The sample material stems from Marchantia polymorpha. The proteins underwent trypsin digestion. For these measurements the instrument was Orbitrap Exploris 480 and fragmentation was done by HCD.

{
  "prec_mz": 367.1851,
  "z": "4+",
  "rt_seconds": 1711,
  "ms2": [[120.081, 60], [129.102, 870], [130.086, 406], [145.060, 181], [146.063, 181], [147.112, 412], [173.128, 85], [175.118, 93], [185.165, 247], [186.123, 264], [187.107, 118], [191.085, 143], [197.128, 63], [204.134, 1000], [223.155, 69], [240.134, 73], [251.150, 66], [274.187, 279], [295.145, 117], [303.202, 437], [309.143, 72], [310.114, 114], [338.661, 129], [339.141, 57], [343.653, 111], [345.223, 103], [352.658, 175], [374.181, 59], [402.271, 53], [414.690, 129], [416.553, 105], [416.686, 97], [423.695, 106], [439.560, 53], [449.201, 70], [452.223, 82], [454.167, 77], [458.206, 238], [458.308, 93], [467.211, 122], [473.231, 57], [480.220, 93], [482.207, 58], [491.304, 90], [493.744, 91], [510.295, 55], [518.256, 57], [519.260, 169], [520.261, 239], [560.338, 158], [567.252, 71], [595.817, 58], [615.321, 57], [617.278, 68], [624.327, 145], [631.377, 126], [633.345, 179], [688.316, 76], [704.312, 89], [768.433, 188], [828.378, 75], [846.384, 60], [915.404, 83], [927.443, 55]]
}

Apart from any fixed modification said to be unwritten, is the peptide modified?
Modifications to report: none.

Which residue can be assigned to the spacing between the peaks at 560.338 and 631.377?
Between the peaks lies a gap of 71.039, matching alanine (A), for which the residue mass is 71.037.

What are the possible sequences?
MSGGDHIHAGTVVGK (prob. 99%)

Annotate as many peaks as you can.
mz,ion
147.11,y1
204.13,y2
303.20,y3
402.27,y4
560.34,y6
631.38,y7
768.43,y8
595.82,y12 2+
624.33,y13 2+
416.55,y13 3+
482.21,b10 2+
129.10,y1-H2O
130.09,y1-NH3
186.12,y2-H2O
187.11,y2-NH3
615.32,y13-H2O 2+
191.09,a2
310.11,internal GDH